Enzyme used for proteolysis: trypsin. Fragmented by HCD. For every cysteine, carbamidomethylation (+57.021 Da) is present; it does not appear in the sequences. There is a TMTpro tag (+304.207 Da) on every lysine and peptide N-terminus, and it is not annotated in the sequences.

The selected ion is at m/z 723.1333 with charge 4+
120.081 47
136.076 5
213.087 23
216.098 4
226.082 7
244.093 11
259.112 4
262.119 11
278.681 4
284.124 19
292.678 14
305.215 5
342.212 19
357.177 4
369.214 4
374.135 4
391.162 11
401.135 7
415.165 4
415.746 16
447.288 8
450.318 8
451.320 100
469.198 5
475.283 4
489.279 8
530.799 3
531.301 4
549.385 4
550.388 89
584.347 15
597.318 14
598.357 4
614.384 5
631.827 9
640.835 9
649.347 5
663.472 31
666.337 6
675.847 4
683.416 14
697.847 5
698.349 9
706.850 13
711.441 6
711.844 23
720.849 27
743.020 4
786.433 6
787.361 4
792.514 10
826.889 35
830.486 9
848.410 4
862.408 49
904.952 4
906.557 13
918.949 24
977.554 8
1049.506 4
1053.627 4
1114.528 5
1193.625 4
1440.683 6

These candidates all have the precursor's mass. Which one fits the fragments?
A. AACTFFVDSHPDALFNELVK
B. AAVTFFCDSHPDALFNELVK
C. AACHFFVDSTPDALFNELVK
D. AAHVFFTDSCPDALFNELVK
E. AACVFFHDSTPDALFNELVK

Answer: D
Matched b and y ion counts: 13 for A, 13 for B, 13 for C, 24 for D and 13 for E.

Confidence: very strong
Matched peaks: 451.320 is y1; 550.388 is y2; 663.472 is y3; 792.514 is y4; 906.557 is y5; 1053.627 is y6; 447.288 is b2; 584.347 is b3; 292.678 is b3²⁺; 683.416 is b4; 342.212 is b4²⁺; 830.486 is b5; 415.746 is b5²⁺; 977.554 is b6; 489.279 is b6²⁺; 1193.625 is b8; 597.318 is b8²⁺; 640.835 is b9²⁺; 1440.683 is b10; 720.849 is b10²⁺; 826.889 is b12²⁺; 862.408 is b13²⁺; 918.949 is b14²⁺; 1049.506 is b16²⁺; 530.799 is b7-H2O²⁺; 631.827 is b9-H2O²⁺; 711.844 is b10-H2O²⁺; 213.087 is internal PD; 216.098 is internal NE-CO; 226.082 is internal NE-H2O; 244.093 is internal NE; 262.119 is internal FN; 284.124 is internal PDA; 357.177 is internal NEL; 391.162 is internal FNE; 120.081 is immonium F; 305.215 is tag ion; 531.301 is b7-H2O²⁺ isotope